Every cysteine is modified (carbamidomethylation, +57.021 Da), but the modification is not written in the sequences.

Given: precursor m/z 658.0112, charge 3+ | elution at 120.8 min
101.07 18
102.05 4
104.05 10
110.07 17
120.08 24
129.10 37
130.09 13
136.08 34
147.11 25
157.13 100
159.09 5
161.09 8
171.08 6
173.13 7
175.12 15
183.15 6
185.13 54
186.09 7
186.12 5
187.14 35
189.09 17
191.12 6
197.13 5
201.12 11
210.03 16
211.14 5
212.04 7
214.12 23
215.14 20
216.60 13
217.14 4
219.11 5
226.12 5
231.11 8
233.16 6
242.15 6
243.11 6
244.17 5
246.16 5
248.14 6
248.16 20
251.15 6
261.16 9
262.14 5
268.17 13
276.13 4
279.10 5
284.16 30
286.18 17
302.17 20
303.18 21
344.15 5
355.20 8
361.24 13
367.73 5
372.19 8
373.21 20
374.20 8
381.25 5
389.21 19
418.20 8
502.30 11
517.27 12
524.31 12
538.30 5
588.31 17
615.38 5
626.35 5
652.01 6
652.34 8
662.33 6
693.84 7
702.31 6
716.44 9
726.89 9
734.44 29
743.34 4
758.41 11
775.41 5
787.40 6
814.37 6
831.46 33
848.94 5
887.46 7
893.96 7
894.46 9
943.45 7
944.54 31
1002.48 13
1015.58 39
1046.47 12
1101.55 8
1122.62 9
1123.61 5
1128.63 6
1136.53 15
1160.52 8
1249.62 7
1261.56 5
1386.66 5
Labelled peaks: 147.11: y1 +K, 262.14: y2 +D, 662.33: y6, 775.41: y7 +L, 1122.62: y10 +PLH, 726.89: y13(2+) +SDK, 848.94: y15(2+) +LM, 276.13: b2 +QF, 389.21: b3 +L, 129.10: y1-H2O, 130.09: y1-NH3, 894.46: y8-H2O, 372.19: b3-NH3, 101.07: a1, 248.14: a2, 652.01: precursor-H2O(3+), 652.34: precursor-NH3(3+), 102.05: imm E, 104.05: imm M, 110.07: imm H, 120.08: imm F
Leading candidate: QFLMSDKPLHLEASLDK (prob. 90%)
Mods: none
Formula: C88H142N22O27S
Calculated mass: 1971.0135 Da
Precursor error: -0.9 ppm
Matched intensity: 20%
Bonds covered: 8 of 16
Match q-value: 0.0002
From protein: Beta-arrestin-1 (ARRB1, P49407)
Protein positions: 189-205
Precursor neutral mass: 1971.012 Da
Residues whose order the peaks leave open: Q1-F2, S5-K7, P8-H10, E12-L15
Looks chimeric with: LASTLVHLGEYQAAVDGAR (3+), giving 175.12: y1, 185.13: b2, 246.16: y2, 303.18: y3, 373.21: b4, 418.20: y4, 517.27: y5, 588.31: y6, 787.40: y8, 1136.53: y11, 1249.62: y12, 1386.66: y13

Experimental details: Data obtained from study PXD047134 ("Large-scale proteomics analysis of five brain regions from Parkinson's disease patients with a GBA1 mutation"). Origin (species): Homo sapiens. enzyme=trypsin. Mass spectrometer: Q Exactive HF. Fragmentation method: HCD.